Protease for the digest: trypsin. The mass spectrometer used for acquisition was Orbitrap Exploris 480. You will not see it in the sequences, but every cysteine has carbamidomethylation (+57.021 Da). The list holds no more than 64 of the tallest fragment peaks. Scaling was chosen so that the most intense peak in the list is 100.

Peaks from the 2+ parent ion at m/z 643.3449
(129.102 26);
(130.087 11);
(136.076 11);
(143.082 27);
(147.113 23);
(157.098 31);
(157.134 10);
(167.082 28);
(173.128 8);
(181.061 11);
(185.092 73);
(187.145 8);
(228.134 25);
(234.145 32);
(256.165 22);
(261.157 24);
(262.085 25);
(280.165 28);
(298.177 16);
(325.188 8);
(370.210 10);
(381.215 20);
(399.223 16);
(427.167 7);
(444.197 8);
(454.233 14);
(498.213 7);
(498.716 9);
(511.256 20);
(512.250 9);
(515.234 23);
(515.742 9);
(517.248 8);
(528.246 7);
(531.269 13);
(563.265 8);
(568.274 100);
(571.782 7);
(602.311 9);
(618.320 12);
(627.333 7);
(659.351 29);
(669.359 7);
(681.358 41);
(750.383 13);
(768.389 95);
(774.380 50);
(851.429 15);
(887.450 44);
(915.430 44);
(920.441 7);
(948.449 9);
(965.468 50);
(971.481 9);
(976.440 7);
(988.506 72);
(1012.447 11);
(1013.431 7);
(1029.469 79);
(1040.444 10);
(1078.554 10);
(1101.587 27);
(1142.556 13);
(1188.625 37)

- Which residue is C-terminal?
  It is lysine (K).

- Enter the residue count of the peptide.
  Peptide length = 12 residues.

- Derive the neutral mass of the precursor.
  1284.675 Da, from (m/z − 1.00728) × 2.

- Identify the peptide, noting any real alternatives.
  {"PSITIDGNNINK": "90%"}

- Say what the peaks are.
  - 147.113: y1
- 261.157: y2
- 659.351: y6
- 774.380: y7
- 887.450: y8
- 988.506: y9
- 1101.587: y10
- 1188.625: y11
- 185.092: b2
- 298.177: b3
- 399.223: b4
- 627.333: b6
- 129.102: y1-H2O
- 130.087: y1-NH3
- 971.481: y9-NH3
- 167.082: b2-H2O
- 280.165: b3-H2O
- 381.215: b4-H2O
- 157.098: a2